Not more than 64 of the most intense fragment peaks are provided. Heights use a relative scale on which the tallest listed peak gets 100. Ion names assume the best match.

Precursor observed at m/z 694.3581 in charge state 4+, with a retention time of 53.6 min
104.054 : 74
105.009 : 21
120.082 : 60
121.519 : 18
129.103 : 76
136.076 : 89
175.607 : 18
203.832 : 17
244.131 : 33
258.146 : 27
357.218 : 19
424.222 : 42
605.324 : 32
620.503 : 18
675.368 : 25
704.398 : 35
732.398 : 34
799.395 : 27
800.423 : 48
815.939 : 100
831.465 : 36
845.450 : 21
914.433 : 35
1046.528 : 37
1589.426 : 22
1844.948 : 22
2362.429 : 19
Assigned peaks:
424.222: y(3)
799.395: y(6)
914.433: y(7)
244.131: b(2)
357.218: b(3)
732.398: b(6)
831.465: b(7)
815.939: b(14)^2
704.398: a(6)
258.146: internal EK
104.054: imm M
120.082: imm F
136.076: imm Y
Ranking:
  DKIFDLVVEKQSIDVMDDFLKNY, probability 0.90
Molecular formula: C126H196N28O40S; Calculated monoisotopic mass: 2773.3884 Da; Error: +5.4 ppm; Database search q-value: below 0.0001

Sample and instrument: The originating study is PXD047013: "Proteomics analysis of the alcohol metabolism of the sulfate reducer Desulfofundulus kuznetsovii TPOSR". The sample was prepared from Desulfofundulus sp. TPOSR. Proteolysis: trypsin. Acquisition: HCD on Orbitrap Exploris 480.